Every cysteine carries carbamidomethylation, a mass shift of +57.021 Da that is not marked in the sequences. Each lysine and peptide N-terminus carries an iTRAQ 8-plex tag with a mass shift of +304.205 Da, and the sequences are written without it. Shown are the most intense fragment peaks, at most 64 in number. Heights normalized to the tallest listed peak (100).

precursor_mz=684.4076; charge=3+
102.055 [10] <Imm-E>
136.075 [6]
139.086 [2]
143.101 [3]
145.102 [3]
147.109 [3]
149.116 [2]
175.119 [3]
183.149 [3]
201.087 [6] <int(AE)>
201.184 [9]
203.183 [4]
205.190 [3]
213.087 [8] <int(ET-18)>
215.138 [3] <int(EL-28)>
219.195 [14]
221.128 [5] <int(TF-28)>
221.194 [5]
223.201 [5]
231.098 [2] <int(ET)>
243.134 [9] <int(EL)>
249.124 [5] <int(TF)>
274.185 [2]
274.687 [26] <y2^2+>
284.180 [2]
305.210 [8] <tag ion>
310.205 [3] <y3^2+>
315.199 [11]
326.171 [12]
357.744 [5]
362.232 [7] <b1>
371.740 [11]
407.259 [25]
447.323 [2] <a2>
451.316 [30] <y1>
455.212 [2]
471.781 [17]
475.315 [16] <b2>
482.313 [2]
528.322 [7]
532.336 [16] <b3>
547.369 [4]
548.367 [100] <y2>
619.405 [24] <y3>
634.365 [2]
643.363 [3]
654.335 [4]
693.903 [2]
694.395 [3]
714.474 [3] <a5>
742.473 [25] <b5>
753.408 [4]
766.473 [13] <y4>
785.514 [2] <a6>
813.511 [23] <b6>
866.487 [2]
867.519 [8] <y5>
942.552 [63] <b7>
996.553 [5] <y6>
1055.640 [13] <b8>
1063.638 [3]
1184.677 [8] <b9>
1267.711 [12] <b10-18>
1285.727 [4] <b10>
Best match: GIGPLAELETFAPK
How sure: 0.99
Could also be: none found
PTMs: only the fixed ones; Molecular formula: C81[13C]14H155N21[15N]2O26; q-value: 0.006; Protein match: GLNA, glutamine synthase (GLNA, B7G6Q6); Organism: Phaeodactylum tricornutum; Precursor neutral mass: 2050.201 Da; Cleavage: one end was not made by the enzyme; Order not shown by the fragments: P4-L5

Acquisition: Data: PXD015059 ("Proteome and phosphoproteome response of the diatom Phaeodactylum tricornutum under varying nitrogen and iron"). The sample was taken from Phaeodactylum tricornutum. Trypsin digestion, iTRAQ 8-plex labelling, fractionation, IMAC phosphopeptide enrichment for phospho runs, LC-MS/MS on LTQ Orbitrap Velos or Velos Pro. Conditions of this sample: material: cells. The enzyme used for digestion was trypsin. Instrument for these spectra: LTQ Orbitrap Velos.